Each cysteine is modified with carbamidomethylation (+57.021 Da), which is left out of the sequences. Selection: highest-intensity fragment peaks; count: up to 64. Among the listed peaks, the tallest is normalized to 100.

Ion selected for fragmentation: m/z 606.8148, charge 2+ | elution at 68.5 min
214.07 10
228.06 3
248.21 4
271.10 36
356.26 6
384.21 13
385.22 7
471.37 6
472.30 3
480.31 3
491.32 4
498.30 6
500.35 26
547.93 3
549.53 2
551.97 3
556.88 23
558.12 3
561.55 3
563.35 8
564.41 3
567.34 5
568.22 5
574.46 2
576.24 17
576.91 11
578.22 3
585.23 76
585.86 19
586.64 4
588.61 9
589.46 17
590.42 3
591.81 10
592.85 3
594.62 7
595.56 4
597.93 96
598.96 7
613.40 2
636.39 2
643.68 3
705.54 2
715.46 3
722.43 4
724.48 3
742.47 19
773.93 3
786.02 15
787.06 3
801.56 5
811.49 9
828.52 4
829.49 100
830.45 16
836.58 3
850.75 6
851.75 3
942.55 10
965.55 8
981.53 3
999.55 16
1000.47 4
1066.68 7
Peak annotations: 214.07 [b2] | 248.21 [y2] | 271.10 [b3] | 356.26 [a4] | 384.21 [b4] | 385.22 [y3] | 471.37 [b5] | 472.30 [b5 iso1] | 480.31 [y4-H2O] | 498.30 [y4] | 500.35 [y9 2+] | 556.88 [y10 2+] | 597.93 [precursor-H2O 2+] | 613.40 [y5] | 715.46 [b7] | 724.48 [y6-H2O] | 742.47 [y6] | 811.49 [y7-H2O] | 828.52 [b8] | 829.49 [y7] | 830.45 [y7 iso1] | 942.55 [y8] | 965.55 [b9] | 981.53 [y9-H2O] | 999.55 [y9] | 1000.47 [y9 iso1] | 1066.68 [b10]
Possible peptides:
* [Carbamyl]-GLGISEDLHTK | 0.90
Chemical formula: C51H85N15O19
Theoretical neutral mass: 1211.6146 Da
Bond coverage: 10 of 10
Source protein: Uncharacterized ABC transporter ATP-binding protein YkpA (ykpA, O31716)
Protein positions: 141-151

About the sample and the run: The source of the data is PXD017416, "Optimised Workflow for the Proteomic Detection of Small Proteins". Sample: Bacillus subtilis subsp. subtilis str. 168. Recorded for this sample: strain: 168 trp+; material: cells; extract: Lys-C digest; method: LTQ Orbitrap Elite, CID. For these spectra the fragmentation method was CID. MS2 resolution: low (0.5 m/z tolerance).